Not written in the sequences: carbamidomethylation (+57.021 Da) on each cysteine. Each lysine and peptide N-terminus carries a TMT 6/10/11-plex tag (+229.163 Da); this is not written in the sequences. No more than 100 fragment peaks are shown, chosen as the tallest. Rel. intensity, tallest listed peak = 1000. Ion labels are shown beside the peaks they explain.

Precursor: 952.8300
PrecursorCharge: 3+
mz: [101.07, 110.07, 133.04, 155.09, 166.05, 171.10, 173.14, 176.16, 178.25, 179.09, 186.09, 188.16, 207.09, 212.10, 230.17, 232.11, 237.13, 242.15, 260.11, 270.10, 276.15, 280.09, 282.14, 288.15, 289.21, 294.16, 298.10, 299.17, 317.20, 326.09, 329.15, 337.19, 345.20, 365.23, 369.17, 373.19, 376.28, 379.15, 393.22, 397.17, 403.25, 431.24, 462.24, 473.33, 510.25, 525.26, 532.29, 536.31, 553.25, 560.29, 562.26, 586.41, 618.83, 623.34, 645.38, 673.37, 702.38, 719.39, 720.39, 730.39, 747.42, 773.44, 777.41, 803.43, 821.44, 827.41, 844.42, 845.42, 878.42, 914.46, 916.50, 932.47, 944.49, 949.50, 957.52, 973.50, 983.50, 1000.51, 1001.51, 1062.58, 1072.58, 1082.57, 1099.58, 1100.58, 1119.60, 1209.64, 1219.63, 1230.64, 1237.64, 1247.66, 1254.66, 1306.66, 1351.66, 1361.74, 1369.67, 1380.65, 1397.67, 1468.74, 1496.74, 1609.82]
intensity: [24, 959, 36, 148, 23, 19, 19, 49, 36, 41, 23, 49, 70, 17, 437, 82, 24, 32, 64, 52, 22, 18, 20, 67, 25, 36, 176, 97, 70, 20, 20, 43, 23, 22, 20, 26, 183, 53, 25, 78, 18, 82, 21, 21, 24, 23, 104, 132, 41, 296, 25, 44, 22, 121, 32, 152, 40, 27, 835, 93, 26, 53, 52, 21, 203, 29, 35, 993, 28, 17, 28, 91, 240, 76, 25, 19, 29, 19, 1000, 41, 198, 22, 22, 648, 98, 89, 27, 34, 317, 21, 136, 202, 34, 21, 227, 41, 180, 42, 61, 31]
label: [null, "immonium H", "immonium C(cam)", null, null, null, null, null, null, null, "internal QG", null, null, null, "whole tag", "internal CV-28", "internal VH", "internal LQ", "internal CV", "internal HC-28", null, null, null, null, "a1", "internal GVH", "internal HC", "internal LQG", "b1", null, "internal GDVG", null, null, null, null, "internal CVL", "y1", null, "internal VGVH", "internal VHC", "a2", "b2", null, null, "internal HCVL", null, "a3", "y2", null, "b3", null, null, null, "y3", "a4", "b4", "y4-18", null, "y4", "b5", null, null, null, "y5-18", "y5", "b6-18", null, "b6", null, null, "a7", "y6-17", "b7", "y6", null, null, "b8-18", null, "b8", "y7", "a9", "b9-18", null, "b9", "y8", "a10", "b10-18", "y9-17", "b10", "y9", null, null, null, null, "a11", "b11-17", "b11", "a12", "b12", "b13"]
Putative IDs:
- SNELGDVGVHCVLQGLQTPSCK: almost certain, 99%
Modified residues: only the fixed ones | Molecular formula: C115[13C]8H204N32[15N]2O39S2 | Monoisotopic mass: 2855.4675 Da | Error: +0.2 ppm | Matched intensity: 84% | Backbone bonds with an ion: 21 of 21 | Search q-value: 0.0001 | Protein match: Ribonuclease inhibitor (RNH1, P13489) | Measured neutral mass: 2855.468 Da

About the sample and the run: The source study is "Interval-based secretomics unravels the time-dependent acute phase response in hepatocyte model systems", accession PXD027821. The sample was obtained from Homo sapiens. Sample details: material: secretome (cell culture supernatant). Protease: trypsin. The mass spectrometer was Q Exactive.